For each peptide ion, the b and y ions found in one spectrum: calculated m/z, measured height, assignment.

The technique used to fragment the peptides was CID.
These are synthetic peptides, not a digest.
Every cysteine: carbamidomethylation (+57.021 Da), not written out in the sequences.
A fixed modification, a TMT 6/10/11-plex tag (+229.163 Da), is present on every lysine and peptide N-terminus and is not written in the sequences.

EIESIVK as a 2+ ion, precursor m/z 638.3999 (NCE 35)
359.213: I = 85 (b1+)
376.276: I = 74 (y1+)
472.297: I = 52 (b2+)
475.344: I = 68 (y2+)
588.428: I = 28 (y3+)
601.339: I = 92 (b3+)
675.460: I = 100 (y4+)
688.371: I = 43 (b4+)
801.456: I = 60 (b5+)
804.503: I = 76 (y5+)
900.524: I = 63 (b6+)
917.587: I = 85 (y6+)

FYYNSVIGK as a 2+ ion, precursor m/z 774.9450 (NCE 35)
376.276: I = 21 (y1+)
377.239: I = 56 (b1+)
433.297: I = 83 (y2+)
540.302: I = 63 (b2+)
546.381: I = 80 (y3+)
645.450: I = 31 (y4+)
703.365: I = 44 (b3+)
732.482: I = 100 (y5+)
817.408: I = 43 (b4+)
846.525: I = 48 (y6+)
904.440: I = 41 (b5+)
1003.509: I = 56 (b6+)
1009.588: I = 64 (y7+)
1116.593: I = 46 (b7+)
1172.651: I = 55 (y8+)
1173.614: I = 43 (b8+)

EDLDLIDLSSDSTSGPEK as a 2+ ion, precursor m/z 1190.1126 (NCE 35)
359.213: I = 4 (b1+)
376.276: I = 10 (y1+)
474.240: I = 25 (b2+)
505.318: I = 2 (y2+)
587.324: I = 7 (b3+)
602.371: I = 12 (y3+)
659.393: I = 15 (y4+)
702.351: I = 80 (b4+)
746.425: I = 16 (y5+)
782.899: I = 1 (y13++)
815.435: I = 36 (b5+)
847.472: I = 8 (y6+)
928.519: I = 36 (b6+)
934.504: I = 66 (y7+)
1011.010: I = 1 (y17++)
1043.546: I = 100 (b7+)
1049.531: I = 10 (y8+)
1136.563: I = 32 (y9+)
1156.630: I = 26 (b8+)
1223.595: I = 33 (y10+)
1243.662: I = 9 (b9+)
1330.694: I = 3 (b10+)
1336.679: I = 65 (y11+)
1445.721: I = 39 (b11+)
1451.706: I = 38 (y12+)
1532.753: I = 4 (b12+)
1564.790: I = 14 (y13+)
1633.801: I = 3 (b13+)
1677.874: I = 28 (y14+)
1720.833: I = 3 (b14+)
1777.854: I = 3 (b15+)
1792.901: I = 6 (y15+)
1905.985: I = 8 (y16+)

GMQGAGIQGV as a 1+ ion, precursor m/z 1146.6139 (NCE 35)
418.232: I = 6 (b2+)
546.291: I = 24 (b3+)
601.330: I = 1 (y7+)
603.312: I = 19 (b4+)
674.349: I = 32 (b5+)
729.389: I = 2 (y8+)
731.371: I = 59 (b6+)
844.455: I = 87 (b7+)
860.429: I = 2 (y9+)
972.513: I = 100 (b8+)
1029.535: I = 29 (b9+)

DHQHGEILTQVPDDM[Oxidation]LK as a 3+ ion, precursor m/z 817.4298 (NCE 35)
345.197: I = 2 (b1+)
376.276: I = 6 (y1+)
402.701: I = 1 (b5++)
433.728: I = 1 (y5++)
467.222: I = 6 (b6++)
482.256: I = 12 (b2+)
489.360: I = 3 (y2+)
523.764: I = 9 (b7++)
531.789: I = 3 (y7++)
580.307: I = 9 (b8++)
610.315: I = 3 (b3+)
630.830: I = 6 (b9++)
636.395: I = 4 (y3+)
646.342: I = 1 (y9++)
694.860: I = 46 (b10++)
702.884: I = 2 (y10++)
744.394: I = 100 (b11++)
747.374: I = 4 (b4+)
751.422: I = 5 (y4+)
759.426: I = 2 (y11++)
792.920: I = 3 (b12++)
804.395: I = 1 (b5+)
850.434: I = 3 (b13++)
866.449: I = 2 (y5+)
907.947: I = 3 (b14++)
933.438: I = 2 (b6+)
963.502: I = 65 (y6+)
981.465: I = 2 (b15++)
1038.007: I = 2 (b16++)
1046.522: I = 3 (b7+)
1053.546: I = 2 (y16++)
1062.570: I = 8 (y7+)
1159.606: I = 2 (b8+)
1190.629: I = 2 (y8+)
1260.653: I = 1 (b9+)
1291.677: I = 8 (y9+)
1388.712: I = 2 (b10+)
1404.761: I = 3 (y10+)
1487.780: I = 3 (b11+)

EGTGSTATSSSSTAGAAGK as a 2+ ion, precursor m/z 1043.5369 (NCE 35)
359.213: I = 7 (b1+)
376.276: I = 30 (y1+)
433.297: I = 35 (y2+)
489.775: I = 10 (y9++)
504.334: I = 62 (y3+)
517.282: I = 26 (b3+)
575.371: I = 19 (y4+)
627.330: I = 7 (y12++)
632.393: I = 75 (y5+)
703.430: I = 32 (y6+)
713.373: I = 9 (y14++)
762.383: I = 10 (b6+)
804.478: I = 63 (y7+)
833.420: I = 38 (b7+)
864.434: I = 7 (y18++)
891.510: I = 42 (y8+)
934.468: I = 33 (b8+)
978.542: I = 32 (y9+)
1021.500: I = 100 (b9+)
1065.574: I = 6 (y10+)
1152.606: I = 91 (y11+)
1195.564: I = 5 (b11+)
1253.653: I = 32 (y12+)
1282.596: I = 24 (b12+)
1324.691: I = 12 (y13+)
1383.644: I = 19 (b13+)
1454.681: I = 10 (b14+)
1511.702: I = 9 (b15+)
1512.770: I = 42 (y15+)
1582.739: I = 26 (b16+)
1653.776: I = 18 (b17+)
1727.861: I = 23 (y18+)

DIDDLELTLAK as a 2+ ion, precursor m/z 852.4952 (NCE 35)
345.197: I = 20 (b1+)
376.276: I = 26 (y1+)
447.313: I = 23 (y2+)
452.289: I = 5 (y6++)
458.281: I = 30 (b2+)
560.397: I = 15 (y3+)
573.308: I = 50 (b3+)
661.445: I = 32 (y4+)
688.335: I = 100 (b4+)
774.529: I = 74 (y5+)
801.419: I = 21 (b5+)
903.571: I = 15 (y6+)
930.462: I = 79 (b6+)
1016.655: I = 61 (y7+)
1043.546: I = 27 (b7+)
1131.682: I = 48 (y8+)
1144.594: I = 12 (b8+)
1246.709: I = 24 (y9+)
1257.678: I = 8 (b9+)
1328.715: I = 14 (b10+)
1359.793: I = 10 (y10+)

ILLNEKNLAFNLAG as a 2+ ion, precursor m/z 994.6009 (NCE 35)
343.254: I = 4 (b1+)
456.338: I = 5 (b2+)
569.422: I = 5 (b3+)
642.408: I = 12 (b7++)
683.465: I = 3 (b4+)
698.950: I = 22 (b8++)
734.469: I = 41 (b9++)
808.003: I = 33 (b10++)
812.508: I = 6 (b5+)
865.024: I = 100 (b11++)
921.566: I = 96 (b12++)
957.085: I = 79 (b13++)
1169.766: I = 3 (b6+)
1176.694: I = 4 (y9+)
1283.809: I = 2 (b7+)
1305.736: I = 2 (y10+)
1396.893: I = 4 (b8+)
1419.779: I = 3 (y11+)
1467.930: I = 4 (b9+)
1532.863: I = 2 (y12+)
1614.998: I = 2 (b10+)
1645.948: I = 3 (y13+)

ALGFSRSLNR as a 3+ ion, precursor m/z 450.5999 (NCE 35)
175.119: I = 24 (y1+)
201.627: I = 2 (y3++)
289.162: I = 10 (y2+)
301.207: I = 22 (b1+)
323.193: I = 3 (y5++)
366.709: I = 3 (y6++)
402.246: I = 19 (y3+)
414.291: I = 24 (b2+)
468.754: I = 10 (y8++)
471.313: I = 100 (b3+)
474.777: I = 14 (b7++)
489.278: I = 76 (y4+)
525.296: I = 12 (y9++)
531.319: I = 19 (b8++)
588.340: I = 100 (b9++)
618.381: I = 47 (b4+)
645.379: I = 3 (y5+)
705.413: I = 14 (b5+)